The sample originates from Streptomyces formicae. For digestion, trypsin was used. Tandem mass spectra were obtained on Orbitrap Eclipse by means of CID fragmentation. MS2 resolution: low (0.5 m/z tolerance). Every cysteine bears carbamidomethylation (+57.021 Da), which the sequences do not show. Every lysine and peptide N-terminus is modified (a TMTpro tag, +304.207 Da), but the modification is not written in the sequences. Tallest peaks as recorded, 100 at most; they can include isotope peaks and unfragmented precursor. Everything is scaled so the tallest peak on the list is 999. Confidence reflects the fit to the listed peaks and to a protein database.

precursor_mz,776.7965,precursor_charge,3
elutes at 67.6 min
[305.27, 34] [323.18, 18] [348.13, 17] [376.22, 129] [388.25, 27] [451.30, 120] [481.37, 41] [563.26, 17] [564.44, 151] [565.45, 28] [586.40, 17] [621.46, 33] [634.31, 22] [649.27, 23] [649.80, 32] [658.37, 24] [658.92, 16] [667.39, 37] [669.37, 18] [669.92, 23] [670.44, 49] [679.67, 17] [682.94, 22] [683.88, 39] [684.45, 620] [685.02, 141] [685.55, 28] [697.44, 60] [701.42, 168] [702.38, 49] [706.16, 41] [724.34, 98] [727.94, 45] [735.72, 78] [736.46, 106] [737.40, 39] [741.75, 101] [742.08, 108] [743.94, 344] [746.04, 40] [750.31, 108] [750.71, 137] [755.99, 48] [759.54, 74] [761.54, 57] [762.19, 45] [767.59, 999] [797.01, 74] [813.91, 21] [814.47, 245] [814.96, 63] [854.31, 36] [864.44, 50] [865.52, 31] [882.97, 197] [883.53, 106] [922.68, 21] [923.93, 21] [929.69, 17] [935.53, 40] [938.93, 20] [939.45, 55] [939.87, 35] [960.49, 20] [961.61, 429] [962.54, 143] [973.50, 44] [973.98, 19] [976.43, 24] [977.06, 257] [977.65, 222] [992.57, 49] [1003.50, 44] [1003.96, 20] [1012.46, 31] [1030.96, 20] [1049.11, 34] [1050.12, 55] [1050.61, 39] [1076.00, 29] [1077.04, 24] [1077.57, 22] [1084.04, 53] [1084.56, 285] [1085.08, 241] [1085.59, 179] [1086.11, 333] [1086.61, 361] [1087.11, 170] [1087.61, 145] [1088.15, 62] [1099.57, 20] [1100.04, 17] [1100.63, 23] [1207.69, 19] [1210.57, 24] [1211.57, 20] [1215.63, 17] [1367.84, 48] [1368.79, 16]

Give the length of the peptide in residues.
A total of 14 residues.

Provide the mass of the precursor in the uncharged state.
It is 2327.368 Da, since (m/z − 1.00728) × 3 gives that value.

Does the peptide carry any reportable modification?
No modifications to list.

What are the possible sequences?
APLDYAKPGAGDIK, very strong, 99%

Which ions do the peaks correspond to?
684.45,b7++
961.61,y7
977.06,y13++
814.47,y10++
882.97,b12++
701.42,b4
564.44,y2
962.54,y7 iso1
376.22,b1
451.30,y1
736.46,y4
797.01,b10++
697.44,y8++
761.54,b9++
702.38,b4 iso1
1367.84,b7
481.37,y7++
935.53,b6
737.40,y4 iso1
565.45,y2 iso1
586.40,b3
1368.79,b7 iso1

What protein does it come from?
Putative exported protease (KY5_4369, A0A291QD07), residues 79 to 92.

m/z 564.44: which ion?
The ion y2 accounts for m/z 564.44: the last 2 residues (IK), charge 1+.

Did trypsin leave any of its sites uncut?
Zero.